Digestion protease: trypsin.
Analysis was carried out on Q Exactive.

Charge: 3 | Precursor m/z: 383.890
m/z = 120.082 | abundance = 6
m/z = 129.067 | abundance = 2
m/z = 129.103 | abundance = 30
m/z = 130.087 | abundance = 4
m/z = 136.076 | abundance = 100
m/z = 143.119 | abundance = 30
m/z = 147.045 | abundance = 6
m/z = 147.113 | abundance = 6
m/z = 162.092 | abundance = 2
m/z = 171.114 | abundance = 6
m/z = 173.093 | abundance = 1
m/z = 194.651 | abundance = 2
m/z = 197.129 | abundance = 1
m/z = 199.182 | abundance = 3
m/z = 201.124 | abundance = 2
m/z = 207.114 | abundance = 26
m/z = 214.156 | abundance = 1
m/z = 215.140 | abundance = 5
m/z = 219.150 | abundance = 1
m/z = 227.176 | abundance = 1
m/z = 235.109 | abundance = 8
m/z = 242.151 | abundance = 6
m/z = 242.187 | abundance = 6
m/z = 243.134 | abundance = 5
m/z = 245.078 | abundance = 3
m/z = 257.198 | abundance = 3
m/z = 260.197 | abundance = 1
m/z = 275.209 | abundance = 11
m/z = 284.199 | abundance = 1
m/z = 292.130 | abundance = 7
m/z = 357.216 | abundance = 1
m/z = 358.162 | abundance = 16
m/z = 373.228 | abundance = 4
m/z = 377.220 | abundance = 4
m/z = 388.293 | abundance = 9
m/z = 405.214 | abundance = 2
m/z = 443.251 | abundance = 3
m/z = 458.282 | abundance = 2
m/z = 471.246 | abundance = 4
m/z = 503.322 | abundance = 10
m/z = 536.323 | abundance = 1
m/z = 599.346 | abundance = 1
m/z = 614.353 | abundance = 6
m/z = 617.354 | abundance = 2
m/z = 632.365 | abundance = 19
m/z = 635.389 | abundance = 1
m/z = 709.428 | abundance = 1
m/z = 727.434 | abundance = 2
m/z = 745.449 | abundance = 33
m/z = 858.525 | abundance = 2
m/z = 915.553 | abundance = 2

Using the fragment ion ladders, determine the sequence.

Precursor (3+) at m/z 383.890: neutral mass 1148.648 Da.

y series, read from the C-terminus, starting from water plus a proton (19.018):
y1 147.113: +128.095 = K
y2 275.209: +128.096 = K
y3 388.293: +113.084 = L/I
y4 503.322: +115.029 = D
y5 632.365: +129.043 = E
y6 745.449: +113.084 = L/I
y7 858.525: +113.076 = L/I
y8 915.553: +57.028 = G
Difference between MH+ and the last y ion: 234.10 = possibly A + Y, or F + S, or H + P (order not shown)

In the b series, reading runs from the N-terminus and begins at a proton (1.007):
b2 235.109: +234.102 = possibly A + Y, or F + S, or H + P (order not shown)
b3 292.130: +57.021 = G
b4 405.214: +113.084 = L/I

Reading, N- to C-terminus: <gap 234.102>GLLEDLKK (unresolved stretches are given as masses). I and L are not distinguished.

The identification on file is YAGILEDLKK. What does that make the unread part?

234.102: YA, 234.100 by calculation
Its calculated mass is 1148.644 Da, and the precursor gives 1148.648.

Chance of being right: 99%
Ion assignments: y1 +K 147.113, y2 +K 275.209, y3 +L 388.293, y3^2 194.651, y4 +D 503.322, y5 +E 632.365, y6 +L 745.449, y6^2 373.228, y7 +I 858.525, y8 +G 915.553, y8^2 458.282, b2 +YA 235.109, b3 +G 292.130, b4 +I 405.214, y1-18 129.103, y1-17 130.087, y2-18 257.198, y5-18 614.353, y6-18 727.434, a2 207.114, a4 377.220, int AG 129.067, int GI-28 143.119, int GI 171.114, int IL-28 199.182, int LE-28 215.140, int IL 227.176, int AGI 242.151, int LK 242.187, int LE 243.134, int ED 245.078, int GIL 284.199, int DLK 357.216, int LED 358.162, int ILED 471.246, immonium Y 136.076